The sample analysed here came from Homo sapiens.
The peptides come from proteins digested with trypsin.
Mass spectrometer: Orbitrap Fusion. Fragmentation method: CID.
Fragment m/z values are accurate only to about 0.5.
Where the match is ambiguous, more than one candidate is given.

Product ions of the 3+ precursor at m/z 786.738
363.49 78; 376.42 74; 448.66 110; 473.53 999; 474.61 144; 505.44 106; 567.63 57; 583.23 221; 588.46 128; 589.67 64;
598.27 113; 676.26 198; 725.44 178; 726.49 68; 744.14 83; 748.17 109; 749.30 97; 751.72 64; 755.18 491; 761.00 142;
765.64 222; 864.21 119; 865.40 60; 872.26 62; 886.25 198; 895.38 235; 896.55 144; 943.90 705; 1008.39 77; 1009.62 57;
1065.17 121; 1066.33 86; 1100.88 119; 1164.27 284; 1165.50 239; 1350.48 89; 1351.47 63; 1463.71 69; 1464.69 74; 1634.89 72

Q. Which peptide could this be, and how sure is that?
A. [TMT6plex]-ESSTDDSNVWIGLHDPK[TMT6plex]
Reliability: 0.99
Other contenders: nothing close

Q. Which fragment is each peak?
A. y4^2+ (363.49) | y6^2+ (448.66) | y2 (473.53) | y2 isotope (474.61) | b9^2+ (583.23) | y3 (588.46) | y8^2+ (598.27) | b10^2+ (676.26) | y4 (725.44) | y4 isotope (726.49) | y11^2+ (748.17) | b12-H2O^2+ (751.72) | b12^2+ (761.00) | b6 (864.21) | b6 isotope (865.40) | b14^2+ (886.25) | y6 (895.38) | y6 isotope (896.55) | b15^2+ (943.90) | y7 (1008.39) | b8 (1065.17) | b8 isotope (1066.33) | b9 (1164.27) | b10 (1350.48) | b10 isotope (1351.47) | b11 (1463.71) | b11 isotope (1464.69)